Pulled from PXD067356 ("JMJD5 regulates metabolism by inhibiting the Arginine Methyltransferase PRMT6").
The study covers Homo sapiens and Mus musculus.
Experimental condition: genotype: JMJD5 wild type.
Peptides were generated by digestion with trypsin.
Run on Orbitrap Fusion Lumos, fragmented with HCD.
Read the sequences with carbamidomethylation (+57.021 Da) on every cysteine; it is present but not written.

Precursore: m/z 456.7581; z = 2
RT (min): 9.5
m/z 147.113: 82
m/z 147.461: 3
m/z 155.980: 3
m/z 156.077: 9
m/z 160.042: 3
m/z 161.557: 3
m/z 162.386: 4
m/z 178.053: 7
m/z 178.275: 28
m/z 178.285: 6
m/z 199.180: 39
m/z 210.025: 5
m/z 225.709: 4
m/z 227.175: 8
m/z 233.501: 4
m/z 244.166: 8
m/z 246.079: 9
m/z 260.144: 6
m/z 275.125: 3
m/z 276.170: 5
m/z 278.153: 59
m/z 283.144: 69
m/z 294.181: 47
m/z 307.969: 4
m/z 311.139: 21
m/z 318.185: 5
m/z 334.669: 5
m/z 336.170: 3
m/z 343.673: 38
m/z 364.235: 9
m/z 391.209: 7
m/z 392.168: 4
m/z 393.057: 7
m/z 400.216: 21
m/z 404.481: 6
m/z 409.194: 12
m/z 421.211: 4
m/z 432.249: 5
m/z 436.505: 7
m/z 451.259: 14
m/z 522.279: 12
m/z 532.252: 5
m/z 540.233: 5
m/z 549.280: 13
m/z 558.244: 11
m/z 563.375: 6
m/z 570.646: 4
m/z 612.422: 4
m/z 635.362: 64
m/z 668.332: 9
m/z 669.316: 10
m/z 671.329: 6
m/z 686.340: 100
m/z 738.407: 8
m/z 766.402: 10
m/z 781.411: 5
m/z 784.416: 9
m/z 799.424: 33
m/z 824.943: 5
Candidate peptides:
#1 ILHRDMK | 98%
Modifications: none; Precursor mass error: +0.6 ppm; Share of listed intensity explained: 62%; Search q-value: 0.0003; Observed mass: 911.502 Da; Order not shown by the fragments: R4-D5
Annotated peaks: 147.113 -> y1 +K | 278.153 -> y2 +M | 549.280 -> y4 +RD | 686.340 -> y5 +H | 343.673 -> y5^2+ | 799.424 -> y6 +L | 400.216 -> y6^2+ | 227.175 -> b2 +IL | 364.235 -> b3 +H | 635.362 -> b5 +RD | 318.185 -> b5^2+ | 766.402 -> b6 +M | 260.144 -> y2-18 | 532.252 -> y4-17 | 668.332 -> y5-18 | 669.316 -> y5-17 | 334.669 -> y5-18^2+ | 781.411 -> y6-18 | 391.209 -> y6-18^2+ | 199.180 -> a2 | 738.407 -> a6 | 409.194 -> int. HRD | 522.279 -> int. LHRD | 540.233 -> int. HRDM